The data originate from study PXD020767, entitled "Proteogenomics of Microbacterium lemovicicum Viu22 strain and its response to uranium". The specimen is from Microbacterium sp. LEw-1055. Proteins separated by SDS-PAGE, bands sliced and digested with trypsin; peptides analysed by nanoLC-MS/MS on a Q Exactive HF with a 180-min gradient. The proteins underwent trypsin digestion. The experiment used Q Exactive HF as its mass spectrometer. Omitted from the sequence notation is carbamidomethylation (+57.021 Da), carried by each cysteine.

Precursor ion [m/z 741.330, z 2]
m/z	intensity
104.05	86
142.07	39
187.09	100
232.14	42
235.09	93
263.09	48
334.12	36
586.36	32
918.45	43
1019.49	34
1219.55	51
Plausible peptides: {"MMAETGCDGVVVGR": 0.90}
Chemical formula: C58H100N18O21S3 | Bond coverage: 6 of 13 | Observed mass: 1480.645 Da | Order taken from the database: G6-D8, G9-V12, G13-R14
Labelled peaks:
235.09 → a2+
104.05 → imm(M)
1219.55 → y12+
263.09 → b2+
918.45 → y9+
232.14 → y2+
334.12 → b3+
1019.49 → y10+
586.36 → y6+